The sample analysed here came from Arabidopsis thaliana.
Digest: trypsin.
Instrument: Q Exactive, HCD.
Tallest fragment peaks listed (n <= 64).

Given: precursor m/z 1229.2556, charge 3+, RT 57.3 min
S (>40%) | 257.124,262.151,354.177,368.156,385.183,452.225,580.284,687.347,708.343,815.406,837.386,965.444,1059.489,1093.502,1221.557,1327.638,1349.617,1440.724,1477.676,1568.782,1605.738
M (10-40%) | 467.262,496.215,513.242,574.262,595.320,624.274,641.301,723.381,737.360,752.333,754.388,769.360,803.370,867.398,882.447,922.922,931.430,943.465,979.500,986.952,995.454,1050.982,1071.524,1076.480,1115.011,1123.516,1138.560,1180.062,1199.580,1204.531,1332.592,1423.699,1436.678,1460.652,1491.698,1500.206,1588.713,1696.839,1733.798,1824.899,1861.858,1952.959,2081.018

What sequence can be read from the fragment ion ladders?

Converting the precursor at m/z 1229.2556 (3+) to neutral mass gives 3684.745 Da.

The y series is read from the C-terminus and starts from water plus a proton (19.018):
y2 262.151: +243.133 = possibly D + K, or R + S (order not shown)
y3 452.225: +190.074 = W(+3.99)
y4 580.284: +128.059 = Q
y5 708.343: +128.059 = Q
y6 837.386: +129.043 = E
y7 965.444: +128.058 = Q
y8 1093.502: +128.058 = Q
y9 1221.557: +128.055 = Q
y10 1349.617: +128.060 = Q
y11 1477.676: +128.059 = Q
y12 1605.738: +128.062 = Q
y13 1733.798: +128.060 = Q
y14 1861.858: +128.060 = Q
From the last y ion to the whole peptide (MH+): 1823.89 = a gap, left open

The b ladder begins at 1.007 (a proton) and is read from the N-terminus:
b ion 574.262: +573.255 = a gap, left open
b ion 687.347: +113.085 = L/I
b ion 815.406: +128.059 = Q
b ion 943.465: +128.059 = Q
b ion 1071.524: +128.059 = Q
b ion 1199.580: +128.056 = Q
b ion 1327.638: +128.058 = Q
b ion 1440.724: +113.086 = L/I
b ion 1568.782: +128.058 = Q
b ion 1696.839: +128.057 = Q
b ion 1824.899: +128.060 = Q
b ion 1952.959: +128.060 = Q
b ion 2081.018: +128.059 = Q

Reading, N- to C-terminus: [573.255 Da]LQQQQQLQQQQQQQQQQQEQQW(+3.99)[243.133 Da] (unresolved stretches are given as masses). L = Leu or Ile.

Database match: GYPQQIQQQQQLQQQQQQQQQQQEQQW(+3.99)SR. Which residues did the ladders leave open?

GYPQQ weighs 573.255, for the gap of 573.255.
SR weighs 243.133, for the gap of 243.133.
The whole peptide comes to 3684.738 Da, against 3684.745 measured.

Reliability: good
Annotation: 262.151 [y(2)], 452.225 [y(3)], 580.284 [y(4)], 708.343 [y(5)], 837.386 [y(6)], 965.444 [y(7)], 1093.502 [y(8)], 1221.557 [y(9)], 1349.617 [y(10)], 1477.676 [y(11)], 1605.738 [y(12)], 803.370 [y(12)++], 1733.798 [y(13)], 867.398 [y(13)++], 1861.858 [y(14)], 931.430 [y(14)++], 995.454 [y(15)++], 1059.489 [y(16)++], 1123.516 [y(17)++], 1180.062 [y(18)++], 1500.206 [y(23)++], 574.262 [b(5)], 687.347 [b(6)], 815.406 [b(7)], 943.465 [b(8)], 1071.524 [b(9)], 1199.580 [b(10)], 1327.638 [b(11)], 1440.724 [b(12)], 1568.782 [b(13)], 1696.839 [b(14)], 1824.899 [b(15)], 1952.959 [b(16)], 2081.018 [b(17)], 1076.480 [y(8)-NH3], 1204.531 [y(9)-NH3], 1332.592 [y(10)-NH3], 1460.652 [y(11)-NH3], 1588.713 [y(12)-NH3], 922.922 [y(14)-NH3++], 986.952 [y(15)-NH3++], 1050.982 [y(16)-NH3++], 1115.011 [y(17)-NH3++], 1491.698 [y(23)-NH3++], 1423.699 [b(12)-NH3], 257.124 [internal-QQ], 354.177 [internal-PQQ], 385.183 [internal-QQQ], 467.262 [internal-PQQI], 513.242 [internal-QQQQ], 595.320 [internal-PQQIQ], 723.381 [internal-PQQIQQ]